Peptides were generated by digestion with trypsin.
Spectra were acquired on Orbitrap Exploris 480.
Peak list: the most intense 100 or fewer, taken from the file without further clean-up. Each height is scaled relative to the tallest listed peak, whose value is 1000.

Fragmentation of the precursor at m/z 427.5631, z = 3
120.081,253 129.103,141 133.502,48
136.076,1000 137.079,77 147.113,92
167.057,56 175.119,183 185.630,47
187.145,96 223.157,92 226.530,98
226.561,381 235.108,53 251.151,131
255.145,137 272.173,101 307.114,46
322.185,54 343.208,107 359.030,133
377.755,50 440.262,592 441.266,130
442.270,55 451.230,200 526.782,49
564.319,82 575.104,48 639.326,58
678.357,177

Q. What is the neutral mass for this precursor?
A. Subtract 1.00728 from the m/z and multiply the result by 3: 1279.667 Da.

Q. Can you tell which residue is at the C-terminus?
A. Arginine (R)

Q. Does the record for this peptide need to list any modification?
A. No modification to report.

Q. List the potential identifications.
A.
1. HLAELNYPAPR - high

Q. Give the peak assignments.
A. {"175.119": "y1", "272.173": "y2", "343.208": "y3", "440.262": "y4", "251.151": "b2", "322.185": "b3", "451.230": "b4", "564.319": "b5", "678.357": "b6", "255.145": "y2-NH3", "223.157": "a2", "136.076": "imm. Y", "137.079": "imm. Y iso1", "441.266": "y4 iso1", "442.270": "y4 iso2"}

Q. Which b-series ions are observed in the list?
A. b2, b3, b4, b5 and b6.

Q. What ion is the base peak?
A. Peak m/z 136.076 -> imm. Y: the immonium ion of tyrosine.